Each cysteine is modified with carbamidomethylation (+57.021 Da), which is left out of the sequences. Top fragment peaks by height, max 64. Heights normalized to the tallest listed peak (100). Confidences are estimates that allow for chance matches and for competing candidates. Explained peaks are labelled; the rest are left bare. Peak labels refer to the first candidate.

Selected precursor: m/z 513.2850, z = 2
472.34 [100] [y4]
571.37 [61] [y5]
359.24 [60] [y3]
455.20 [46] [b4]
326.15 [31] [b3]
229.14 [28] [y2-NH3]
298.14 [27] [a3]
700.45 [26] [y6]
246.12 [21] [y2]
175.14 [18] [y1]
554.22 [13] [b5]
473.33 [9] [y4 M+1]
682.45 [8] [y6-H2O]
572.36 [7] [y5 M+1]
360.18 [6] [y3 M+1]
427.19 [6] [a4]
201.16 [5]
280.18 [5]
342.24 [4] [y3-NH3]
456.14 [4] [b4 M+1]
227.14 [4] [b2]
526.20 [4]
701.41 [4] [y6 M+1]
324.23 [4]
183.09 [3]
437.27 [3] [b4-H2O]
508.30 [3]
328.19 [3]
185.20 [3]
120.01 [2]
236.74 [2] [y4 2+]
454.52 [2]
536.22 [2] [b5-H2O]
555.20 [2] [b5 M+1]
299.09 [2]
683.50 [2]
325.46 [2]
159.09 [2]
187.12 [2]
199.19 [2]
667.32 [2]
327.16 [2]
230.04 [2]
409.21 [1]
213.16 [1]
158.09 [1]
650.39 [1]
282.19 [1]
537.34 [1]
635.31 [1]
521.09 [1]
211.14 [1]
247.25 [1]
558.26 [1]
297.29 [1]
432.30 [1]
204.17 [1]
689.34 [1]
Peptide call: [Gln->pyro-Glu]-QDVEVILAR, confident, 99%
Calculated monoisotopic mass: 1024.5553 Da
Precursor error: +0.1 ppm
Explained intensity: 88%
Cleavages seen: 7 of 8
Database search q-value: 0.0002
Source protein: Aconitate hydratase (acnA, A0ABU5LTU5)
Protein positions: 849-857
Order not shown by the fragments: Q1-D2

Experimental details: The study covers Rhizobium sp. Leaf68 and Sphingomonas sp. Leaf257. Two leaf commensal bacteria, Sphingomonas Leaf257 and Rhizobium Leaf68, were recovered from Arabidopsis phyllosphere after mono- or co-colonization and their proteomes compared. Growth on agar served as a reference to in planta conditions. The aim was to test whether co-occurrence shifts proteome allocation. enzyme=trypsin. The instrument in this experiment was Orbitrap Fusion; ions were fragmented by HCD. MS2 resolution: low (0.5 m/z tolerance).